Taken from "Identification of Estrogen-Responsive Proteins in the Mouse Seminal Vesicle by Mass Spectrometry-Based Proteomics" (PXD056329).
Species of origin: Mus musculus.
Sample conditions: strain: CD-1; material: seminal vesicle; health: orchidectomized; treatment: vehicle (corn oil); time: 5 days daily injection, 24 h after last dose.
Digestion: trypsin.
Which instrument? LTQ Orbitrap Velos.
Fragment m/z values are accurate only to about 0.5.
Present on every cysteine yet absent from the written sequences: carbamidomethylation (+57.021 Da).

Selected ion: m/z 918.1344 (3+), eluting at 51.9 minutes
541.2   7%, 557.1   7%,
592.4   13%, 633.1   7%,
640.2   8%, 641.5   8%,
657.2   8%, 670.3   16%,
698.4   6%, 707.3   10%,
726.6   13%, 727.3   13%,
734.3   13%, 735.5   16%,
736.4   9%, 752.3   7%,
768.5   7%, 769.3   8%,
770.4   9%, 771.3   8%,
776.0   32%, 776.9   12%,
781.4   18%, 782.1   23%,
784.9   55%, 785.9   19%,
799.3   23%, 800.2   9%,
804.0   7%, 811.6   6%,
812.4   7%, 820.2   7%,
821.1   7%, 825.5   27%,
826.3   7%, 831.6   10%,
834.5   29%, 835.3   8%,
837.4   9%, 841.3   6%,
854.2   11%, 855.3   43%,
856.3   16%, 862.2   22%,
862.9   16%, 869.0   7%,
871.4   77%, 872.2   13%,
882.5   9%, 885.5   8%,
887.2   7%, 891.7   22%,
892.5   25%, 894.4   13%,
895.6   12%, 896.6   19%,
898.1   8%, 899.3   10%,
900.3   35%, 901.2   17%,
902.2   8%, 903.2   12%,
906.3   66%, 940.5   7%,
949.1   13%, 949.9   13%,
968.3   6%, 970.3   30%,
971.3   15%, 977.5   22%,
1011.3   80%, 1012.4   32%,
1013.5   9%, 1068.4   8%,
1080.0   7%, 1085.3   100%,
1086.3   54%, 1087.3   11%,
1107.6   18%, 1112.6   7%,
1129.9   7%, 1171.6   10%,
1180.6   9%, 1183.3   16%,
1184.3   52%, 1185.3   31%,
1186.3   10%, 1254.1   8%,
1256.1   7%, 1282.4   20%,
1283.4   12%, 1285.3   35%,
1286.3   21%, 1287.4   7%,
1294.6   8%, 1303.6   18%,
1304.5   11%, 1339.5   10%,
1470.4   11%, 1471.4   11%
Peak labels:
557.1 b5
670.3 b13++
707.3 y12++
734.3 b14++
784.9 b15++
799.3 b7
800.2 b7 M+1
834.5 b16++
855.3 y7
856.3 y7 M+1
871.4 y16++
891.7 b17++
968.3 y18-H2O++
970.3 y8
971.3 y8 M+1
977.5 y18++
1011.3 b9
1012.4 b9 M+1
1068.4 b10
1085.3 y9
1086.3 y9 M+1
1129.9 b21++
1180.6 b22++
1184.3 y10
1185.3 y10 M+1
1254.1 b23++
1285.3 y11
1286.3 y11 M+1
1294.6 b24-H2O++
1303.6 b24++
1339.5 b13
Call: LEEGKEILVGDVGQTVDDPYTTFVK (almost certain)
Molecular formula: C123H194N28O43
Theoretical neutral mass: 2751.3855 Da
Precursor mass error: -1.5 ppm
Explained intensity: 50%
Bonds covered: 14 of 24
From protein: Cofilin-1 (Cfl1, P18760)
Protein positions: 49-73
Protein's organism: Mus musculus
Neutral mass: 2751.381 Da
Peptide ends: one end was not made by the enzyme